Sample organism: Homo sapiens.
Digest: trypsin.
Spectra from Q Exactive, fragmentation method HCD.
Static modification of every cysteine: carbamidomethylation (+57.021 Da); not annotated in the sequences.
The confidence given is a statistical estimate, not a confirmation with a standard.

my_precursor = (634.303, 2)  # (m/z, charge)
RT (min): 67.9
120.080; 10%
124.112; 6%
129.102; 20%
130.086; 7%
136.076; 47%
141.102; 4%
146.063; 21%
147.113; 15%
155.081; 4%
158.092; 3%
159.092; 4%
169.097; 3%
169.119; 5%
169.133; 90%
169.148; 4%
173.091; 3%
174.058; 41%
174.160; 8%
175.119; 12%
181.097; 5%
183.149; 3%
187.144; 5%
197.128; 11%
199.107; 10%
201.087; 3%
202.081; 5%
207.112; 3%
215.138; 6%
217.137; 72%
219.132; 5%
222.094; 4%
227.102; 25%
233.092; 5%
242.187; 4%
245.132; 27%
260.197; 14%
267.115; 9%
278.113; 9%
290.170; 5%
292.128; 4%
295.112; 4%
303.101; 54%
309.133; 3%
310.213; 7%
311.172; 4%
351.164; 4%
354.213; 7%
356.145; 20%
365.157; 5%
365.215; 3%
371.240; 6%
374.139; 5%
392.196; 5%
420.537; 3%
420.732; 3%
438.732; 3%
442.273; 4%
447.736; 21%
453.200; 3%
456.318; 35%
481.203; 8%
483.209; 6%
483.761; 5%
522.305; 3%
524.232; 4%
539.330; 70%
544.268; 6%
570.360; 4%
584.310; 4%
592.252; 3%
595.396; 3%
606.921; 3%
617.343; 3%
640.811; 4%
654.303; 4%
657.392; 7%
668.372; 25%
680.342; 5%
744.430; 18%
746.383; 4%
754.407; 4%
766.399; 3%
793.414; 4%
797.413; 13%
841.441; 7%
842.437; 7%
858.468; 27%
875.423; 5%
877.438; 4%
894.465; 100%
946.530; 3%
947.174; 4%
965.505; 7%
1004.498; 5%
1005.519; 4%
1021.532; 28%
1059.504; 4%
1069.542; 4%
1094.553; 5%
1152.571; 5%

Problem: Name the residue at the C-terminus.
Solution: Arginine, i.e. R.

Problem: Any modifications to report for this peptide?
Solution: Yes (acetylation on the N-terminus).

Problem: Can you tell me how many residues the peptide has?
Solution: The peptide is 11 residues long.

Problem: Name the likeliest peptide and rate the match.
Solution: {"(+42.01)-MEAPEEPAPVR": "99%"}

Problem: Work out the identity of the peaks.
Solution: 146.063 is a1, 158.092 is y1-NH3, 174.058 is b1, 175.119 is y1, 303.101 is b2, 354.213 is y3-NH3, 356.145 is int(PEE), 365.215 is int(PAPV), 371.240 is y3, 374.139 is b3, 438.732 is y8-H2O++, 442.273 is y4, 447.736 is y8++, 453.200 is int(PEEP), 522.305 is y5-NH3, 524.232 is int(PEEPA), 539.330 is y5, 668.372 is y6, 797.413 is y7, 877.438 is y8-NH3, 894.465 is y8, 965.505 is y9, 1094.553 is y10

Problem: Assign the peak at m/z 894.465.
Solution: What appears at m/z 894.465 is y8, namely the last 8 residues (PEEPAPVR), charge 1+.

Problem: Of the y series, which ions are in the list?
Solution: y1, y3, y4, y5, y6, y7, y8, y9 and y10.